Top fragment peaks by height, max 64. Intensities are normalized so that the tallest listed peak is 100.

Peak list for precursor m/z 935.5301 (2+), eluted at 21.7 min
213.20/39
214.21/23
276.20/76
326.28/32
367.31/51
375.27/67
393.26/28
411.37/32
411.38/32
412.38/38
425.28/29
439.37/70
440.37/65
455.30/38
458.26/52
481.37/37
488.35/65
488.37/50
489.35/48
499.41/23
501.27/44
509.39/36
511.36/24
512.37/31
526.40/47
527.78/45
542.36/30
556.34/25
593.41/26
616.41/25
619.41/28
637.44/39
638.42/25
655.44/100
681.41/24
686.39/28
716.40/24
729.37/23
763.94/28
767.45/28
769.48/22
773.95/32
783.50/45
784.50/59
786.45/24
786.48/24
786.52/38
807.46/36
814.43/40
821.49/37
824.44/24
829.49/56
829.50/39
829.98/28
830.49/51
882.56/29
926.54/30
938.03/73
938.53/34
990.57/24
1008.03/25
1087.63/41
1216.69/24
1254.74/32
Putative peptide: LVLISEQVDSGIQLVEK
ID confidence: 99%
Monoisotopic mass: 1869.0459 Da | Mass error: -0.1 ppm | Explained intensity: 39% | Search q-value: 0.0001 | Organism: Saccharomyces cerevisiae
Interpreted peaks: 213.20 [b2], 276.20 [y2], 326.28 [b3], 375.27 [y3], 411.38 [a4], 439.37 [b4], 488.35 [y4], 526.40 [b5], 616.41 [y5], 637.44 [b6-H2O], 655.44 [b6], 716.40 [y13²⁺], 729.37 [y6], 763.94 [y14-H2O²⁺], 769.48 [y7-NH3], 783.50 [b7], 786.52 [y7], 829.49 [y15²⁺], 882.56 [b8], 926.54 [prec-H2O²⁺], 1087.63 [y10], 1254.74 [b12]

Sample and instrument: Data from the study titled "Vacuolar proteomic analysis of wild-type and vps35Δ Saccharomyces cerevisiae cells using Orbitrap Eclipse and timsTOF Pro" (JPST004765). The sample was taken from Saccharomyces cerevisiae. Recorded for this sample: strain: BY4741; material: isolated vacuoles; genotype: vps35 deletion; time: stationary phase. The proteins had been digested by trypsin. Low-resolution MS/MS; allow 0.5 m/z on fragment masses.